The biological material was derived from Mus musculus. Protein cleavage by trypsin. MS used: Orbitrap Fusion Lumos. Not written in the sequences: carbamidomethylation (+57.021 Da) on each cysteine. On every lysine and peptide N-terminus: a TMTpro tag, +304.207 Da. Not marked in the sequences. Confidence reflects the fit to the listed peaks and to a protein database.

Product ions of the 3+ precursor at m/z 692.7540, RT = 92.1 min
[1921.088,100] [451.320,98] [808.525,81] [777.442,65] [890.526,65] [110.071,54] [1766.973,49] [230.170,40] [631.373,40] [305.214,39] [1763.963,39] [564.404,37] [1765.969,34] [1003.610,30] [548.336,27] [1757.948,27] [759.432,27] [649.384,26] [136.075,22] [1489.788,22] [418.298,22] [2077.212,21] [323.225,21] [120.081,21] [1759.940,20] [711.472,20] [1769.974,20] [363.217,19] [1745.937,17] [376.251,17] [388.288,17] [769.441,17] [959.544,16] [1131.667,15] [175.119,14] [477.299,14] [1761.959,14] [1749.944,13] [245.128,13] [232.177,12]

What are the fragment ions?
- y_1, 451.320
- y_2, 564.404
- y_3, 711.472
- y_4, 808.525
- b_1, 376.251
- b_2, 477.299
- b_3, 548.336
- b_4, 649.384
- b_5, 777.442
- b_6, 890.526
- b_7, 1003.610
- b_8, 1131.667
- b_4-H2O, 631.373
- b_5-H2O, 759.432
- PF internal, 245.128
- immonium H, 110.071
- immonium F, 120.081
- whole tag, 305.214

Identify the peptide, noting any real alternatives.
ATATQLLQHPFIK
Confidence: 99%